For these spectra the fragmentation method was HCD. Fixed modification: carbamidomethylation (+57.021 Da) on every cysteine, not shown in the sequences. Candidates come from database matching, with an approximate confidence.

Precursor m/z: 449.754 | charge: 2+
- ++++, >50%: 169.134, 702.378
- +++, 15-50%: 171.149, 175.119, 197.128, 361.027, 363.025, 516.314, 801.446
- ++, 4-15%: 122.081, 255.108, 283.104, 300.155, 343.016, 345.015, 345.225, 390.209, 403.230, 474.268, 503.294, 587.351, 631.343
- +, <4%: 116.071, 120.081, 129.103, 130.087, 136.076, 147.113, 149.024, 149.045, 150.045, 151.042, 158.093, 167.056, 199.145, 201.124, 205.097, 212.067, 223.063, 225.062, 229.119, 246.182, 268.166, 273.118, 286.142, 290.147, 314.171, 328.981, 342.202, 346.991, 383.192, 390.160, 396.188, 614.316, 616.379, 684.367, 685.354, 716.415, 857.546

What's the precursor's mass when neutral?
First m/z − 1.00728, then × 2: 897.493 Da.

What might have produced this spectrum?
PVADLLDR (99%)

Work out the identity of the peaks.
175.119 y(1), 290.147 y(2), 403.230 y(3), 516.314 y(4), 631.343 y(5), 702.378 y(6), 801.446 y(7), 197.128 b(2), 268.166 b(3), 383.192 b(4), 158.093 y(1)-NH3, 273.118 y(2)-NH3, 614.316 y(5)-NH3, 684.367 y(6)-H2O, 685.354 y(6)-NH3, 169.134 a(2), 201.124 internal DL-CO, 229.119 internal DL, 286.142 internal VAD, 300.155 internal ADL, 342.202 internal DLL